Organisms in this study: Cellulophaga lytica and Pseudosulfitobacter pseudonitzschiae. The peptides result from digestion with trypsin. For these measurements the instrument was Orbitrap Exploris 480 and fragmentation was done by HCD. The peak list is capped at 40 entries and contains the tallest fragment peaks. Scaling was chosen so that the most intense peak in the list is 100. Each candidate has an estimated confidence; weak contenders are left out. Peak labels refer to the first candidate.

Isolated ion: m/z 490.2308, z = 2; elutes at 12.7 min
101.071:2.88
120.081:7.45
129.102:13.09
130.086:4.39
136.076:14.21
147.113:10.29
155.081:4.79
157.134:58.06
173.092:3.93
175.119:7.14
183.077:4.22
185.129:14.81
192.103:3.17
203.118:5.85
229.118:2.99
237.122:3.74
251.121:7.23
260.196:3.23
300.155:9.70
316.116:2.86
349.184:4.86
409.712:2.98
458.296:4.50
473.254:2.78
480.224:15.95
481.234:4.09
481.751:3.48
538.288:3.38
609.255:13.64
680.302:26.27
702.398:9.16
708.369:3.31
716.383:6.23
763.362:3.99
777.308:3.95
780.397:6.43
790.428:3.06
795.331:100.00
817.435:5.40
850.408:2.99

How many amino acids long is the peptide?
The peptide is 9 residues long.

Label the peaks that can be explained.
y1 +R 175.119
y3 +SS 349.184
y4 +M 480.224
y6 +AE 680.302
y7 +D 795.331
b2 +AI 185.129
b3 +D 300.155
a2 157.134
int ID 229.118
int DAE 316.116

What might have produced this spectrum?
AIDAEMSSR
ID confidence: secure
Alternatives: none found

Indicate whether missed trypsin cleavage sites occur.
Zero.

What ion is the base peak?
m/z 795.331 is due to y7, that is, the last 7 residues (DAEMSSR), charge 1+.

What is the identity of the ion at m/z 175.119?
The ion y1 accounts for m/z 175.119: the last residue (R), charge 1+.